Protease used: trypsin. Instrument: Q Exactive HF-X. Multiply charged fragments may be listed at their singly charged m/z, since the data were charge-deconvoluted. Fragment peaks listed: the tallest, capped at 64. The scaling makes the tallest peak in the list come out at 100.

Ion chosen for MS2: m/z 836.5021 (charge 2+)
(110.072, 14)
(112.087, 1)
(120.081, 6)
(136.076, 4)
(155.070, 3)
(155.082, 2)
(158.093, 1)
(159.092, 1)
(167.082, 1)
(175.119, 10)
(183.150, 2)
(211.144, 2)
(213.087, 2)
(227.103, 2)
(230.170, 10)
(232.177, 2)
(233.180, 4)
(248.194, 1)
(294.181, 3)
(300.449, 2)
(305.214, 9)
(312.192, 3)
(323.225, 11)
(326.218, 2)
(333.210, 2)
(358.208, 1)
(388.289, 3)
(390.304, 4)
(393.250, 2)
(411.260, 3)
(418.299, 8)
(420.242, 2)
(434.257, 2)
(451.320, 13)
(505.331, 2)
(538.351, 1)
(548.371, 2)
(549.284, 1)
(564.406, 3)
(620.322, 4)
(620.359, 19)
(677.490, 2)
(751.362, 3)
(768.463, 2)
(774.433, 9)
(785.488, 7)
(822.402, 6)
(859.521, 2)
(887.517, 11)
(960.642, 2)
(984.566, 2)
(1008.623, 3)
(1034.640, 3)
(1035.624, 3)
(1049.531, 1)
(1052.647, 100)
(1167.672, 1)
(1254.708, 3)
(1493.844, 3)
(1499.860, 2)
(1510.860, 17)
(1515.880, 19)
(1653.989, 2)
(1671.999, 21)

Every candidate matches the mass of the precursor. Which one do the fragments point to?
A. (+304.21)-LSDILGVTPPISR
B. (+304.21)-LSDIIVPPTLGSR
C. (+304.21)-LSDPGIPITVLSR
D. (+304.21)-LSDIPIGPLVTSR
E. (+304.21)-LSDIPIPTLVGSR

C, which is (+304.21)-LSDPGIPITVLSR. Matched b and y ions stand at 7 for A, 7 for B, 12 for C, 7 for D and 7 for E.

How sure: confident, 99%
Annotated peaks: 112.087 immonium R-NH3, 155.082 internal PG, 158.093 y1-NH3, 175.119 y1, 183.150 internal IP-CO, 211.144 internal IP, 213.087 internal DP, 294.181 internal PIT-H2O, 305.214 intact tag, 312.192 internal PIT, 358.208 y3-NH3, 390.304 a1, 393.250 y7 2+, 411.260 internal PITV, 418.299 b1, 505.331 b2, 620.359 b3, 768.463 y7-NH3, 774.433 b5, 785.488 y7, 859.521 a6, 887.517 b6, 984.566 b7, 1034.640 y10-H2O, 1035.624 y10-NH3, 1052.647 y10, 1167.672 y11, 1254.708 y12, 1671.999 precursor